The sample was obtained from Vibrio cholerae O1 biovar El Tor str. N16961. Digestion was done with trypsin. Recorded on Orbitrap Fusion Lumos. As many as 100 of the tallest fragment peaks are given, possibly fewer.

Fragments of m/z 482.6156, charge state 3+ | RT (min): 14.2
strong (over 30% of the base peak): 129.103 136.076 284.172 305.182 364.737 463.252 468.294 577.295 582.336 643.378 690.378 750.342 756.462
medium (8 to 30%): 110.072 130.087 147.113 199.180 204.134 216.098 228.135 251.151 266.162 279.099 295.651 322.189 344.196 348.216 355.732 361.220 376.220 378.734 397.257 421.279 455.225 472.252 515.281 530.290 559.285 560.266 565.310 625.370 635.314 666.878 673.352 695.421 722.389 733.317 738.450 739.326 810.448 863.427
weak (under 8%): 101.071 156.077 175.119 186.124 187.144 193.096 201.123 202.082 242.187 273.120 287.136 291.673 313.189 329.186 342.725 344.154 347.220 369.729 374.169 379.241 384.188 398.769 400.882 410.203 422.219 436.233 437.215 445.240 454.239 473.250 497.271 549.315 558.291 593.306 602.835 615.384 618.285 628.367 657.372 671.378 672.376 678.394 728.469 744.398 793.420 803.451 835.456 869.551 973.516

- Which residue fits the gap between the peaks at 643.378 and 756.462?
  Peak-to-peak difference 113.084; matches leucine or isoleucine (L/I), residue mass 113.084.

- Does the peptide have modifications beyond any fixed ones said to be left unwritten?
  No reportable modification.

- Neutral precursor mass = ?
  The calculation (m/z − 1.00728) × 3 returns 1444.825 Da.

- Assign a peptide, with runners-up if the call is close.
  IKKGDTILNSATGK (high)

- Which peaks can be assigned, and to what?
  147.113 y1 +K, 204.134 y2 +G, 305.182 y3 +T, 376.220 y4 +A, 463.252 y5 +S, 577.295 y6 +N, 690.378 y7 +L, 602.835 y12^2, 666.878 y13^2 +K, 242.187 b2 +IK, 643.378 b6, 322.189 b6^2, 756.462 b7 +I, 378.734 b7^2, 869.551 b8 +L, 129.103 y1-H2O, 130.087 y1-NH3, 186.124 y2-H2O, 445.240 y5-H2O, 559.285 y6-H2O, 560.266 y6-NH3, 673.352 y7-NH3, 625.370 b6-H2O, 313.189 b6-H2O^2, 738.450 b7-H2O, 369.729 b7-H2O^2, 615.384 a6, 728.469 a7, 273.120 NSA internal, 374.169 NSAT internal

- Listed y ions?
  y1, y2, y3, y4, y5, y6, y7, y12 and y13.